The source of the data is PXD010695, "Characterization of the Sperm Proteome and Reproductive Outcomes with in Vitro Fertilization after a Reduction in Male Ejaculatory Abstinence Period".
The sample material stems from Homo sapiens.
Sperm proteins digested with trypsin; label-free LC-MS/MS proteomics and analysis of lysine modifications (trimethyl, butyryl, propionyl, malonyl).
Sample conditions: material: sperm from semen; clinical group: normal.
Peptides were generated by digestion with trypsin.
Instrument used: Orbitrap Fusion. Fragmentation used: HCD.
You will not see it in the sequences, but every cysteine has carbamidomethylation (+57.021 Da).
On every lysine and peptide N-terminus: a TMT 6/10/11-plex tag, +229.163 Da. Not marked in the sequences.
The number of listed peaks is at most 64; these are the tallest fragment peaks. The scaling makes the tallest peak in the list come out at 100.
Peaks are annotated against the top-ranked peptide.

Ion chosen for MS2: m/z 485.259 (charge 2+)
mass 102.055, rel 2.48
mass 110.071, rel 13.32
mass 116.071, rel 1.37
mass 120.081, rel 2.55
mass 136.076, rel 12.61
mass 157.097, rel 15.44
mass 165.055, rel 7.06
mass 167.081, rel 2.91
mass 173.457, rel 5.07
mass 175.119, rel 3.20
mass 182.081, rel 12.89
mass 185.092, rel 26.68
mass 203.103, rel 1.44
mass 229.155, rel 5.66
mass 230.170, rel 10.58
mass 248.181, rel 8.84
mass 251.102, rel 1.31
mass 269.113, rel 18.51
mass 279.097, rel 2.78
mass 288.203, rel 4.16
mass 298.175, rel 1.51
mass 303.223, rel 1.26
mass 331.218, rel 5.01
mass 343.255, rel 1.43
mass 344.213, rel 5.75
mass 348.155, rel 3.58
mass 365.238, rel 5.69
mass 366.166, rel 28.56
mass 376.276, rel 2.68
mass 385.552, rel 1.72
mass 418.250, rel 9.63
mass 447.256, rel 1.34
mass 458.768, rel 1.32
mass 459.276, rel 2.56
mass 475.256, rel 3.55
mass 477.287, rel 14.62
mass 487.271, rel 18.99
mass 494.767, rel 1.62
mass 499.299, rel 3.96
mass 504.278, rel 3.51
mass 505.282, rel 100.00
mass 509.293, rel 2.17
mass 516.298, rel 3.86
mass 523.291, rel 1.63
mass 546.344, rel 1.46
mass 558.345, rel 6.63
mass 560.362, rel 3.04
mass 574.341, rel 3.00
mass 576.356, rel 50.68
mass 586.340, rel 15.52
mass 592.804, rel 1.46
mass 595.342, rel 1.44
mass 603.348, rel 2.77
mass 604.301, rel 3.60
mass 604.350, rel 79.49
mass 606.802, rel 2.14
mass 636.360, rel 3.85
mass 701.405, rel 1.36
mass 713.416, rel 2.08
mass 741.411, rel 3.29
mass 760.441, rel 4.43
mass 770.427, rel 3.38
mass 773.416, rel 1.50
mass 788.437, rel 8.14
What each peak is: 182.081 is y1 +Y | 269.113 is y2 +S | 366.166 is y3 +P | 331.218 is b1 +T | 418.250 is b2 +S | 505.282 is b3 +S | 604.350 is b4 +V | 701.405 is b5 +P | 788.437 is b6 +S | 251.102 is y2-H2O | 348.155 is y3-H2O | 487.271 is b3-H2O | 586.340 is b4-H2O | 770.427 is b6-H2O | 303.223 is a1 | 477.287 is a3 | 576.356 is a4 | 760.441 is a6 | 157.097 is PS-CO internal | 167.081 is PS-H2O internal | 185.092 is PS internal | 136.076 is Imm-Y | 230.170 is tag ion
Likeliest peptide: TSSVPSY (confidence 0.99)
Modifications: only the fixed ones; Formula: C40[13C]4H69N8[15N]O15; Monoisotopic mass: 968.5018 Da; Bond coverage: 6 of 6; Source protein: Cilia-and flagella-associated protein 96 (CFAP96, A7E2U8); Protein positions: 303-309